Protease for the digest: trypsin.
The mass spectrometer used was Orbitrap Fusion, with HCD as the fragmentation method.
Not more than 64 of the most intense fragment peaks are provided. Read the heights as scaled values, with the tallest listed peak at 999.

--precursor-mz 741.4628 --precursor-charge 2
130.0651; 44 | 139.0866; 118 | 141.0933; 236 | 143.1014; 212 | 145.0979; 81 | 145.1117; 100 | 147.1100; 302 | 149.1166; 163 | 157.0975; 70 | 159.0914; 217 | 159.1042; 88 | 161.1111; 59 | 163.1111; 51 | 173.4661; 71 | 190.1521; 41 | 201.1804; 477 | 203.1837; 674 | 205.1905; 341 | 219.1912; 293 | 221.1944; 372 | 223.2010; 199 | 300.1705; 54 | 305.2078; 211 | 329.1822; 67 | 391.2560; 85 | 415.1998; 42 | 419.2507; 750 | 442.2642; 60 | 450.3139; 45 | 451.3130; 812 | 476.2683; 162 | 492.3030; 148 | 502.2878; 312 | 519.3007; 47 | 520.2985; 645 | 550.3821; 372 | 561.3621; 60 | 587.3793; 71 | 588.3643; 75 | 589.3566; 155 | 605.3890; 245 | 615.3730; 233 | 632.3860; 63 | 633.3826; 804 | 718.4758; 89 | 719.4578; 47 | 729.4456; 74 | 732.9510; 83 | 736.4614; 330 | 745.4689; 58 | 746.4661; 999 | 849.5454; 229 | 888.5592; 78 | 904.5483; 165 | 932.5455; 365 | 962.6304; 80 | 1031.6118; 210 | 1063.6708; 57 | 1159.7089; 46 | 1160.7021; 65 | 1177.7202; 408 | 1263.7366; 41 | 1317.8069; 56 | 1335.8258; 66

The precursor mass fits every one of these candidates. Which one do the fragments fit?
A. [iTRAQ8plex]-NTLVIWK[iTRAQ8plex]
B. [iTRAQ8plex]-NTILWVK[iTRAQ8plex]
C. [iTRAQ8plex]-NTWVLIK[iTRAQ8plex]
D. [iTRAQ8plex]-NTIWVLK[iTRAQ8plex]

B
Matching b and y ions: 8 for A, 12 for B, 6 for C and 8 for D.

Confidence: 99%
Peak labels: 451.3130 [y1] | 550.3821 [y2] | 736.4614 [y3] | 849.5454 [y4] | 962.6304 [y5] | 1063.6708 [y6] | 419.2507 [b1] | 520.2985 [b2] | 633.3826 [b3] | 746.4661 [b4] | 932.5455 [b5] | 1031.6118 [b6] | 502.2878 [b2-H2O] | 615.3730 [b3-H2O] | 729.4456 [b4-NH3] | 391.2560 [a1] | 492.3030 [a2] | 605.3890 [a3] | 718.4758 [a4] | 904.5483 [a5] | 732.9510 [precursor-NH3^2] | 300.1705 [int. LW] | 159.0914 [immonium W] | 305.2078 [cleaved tag]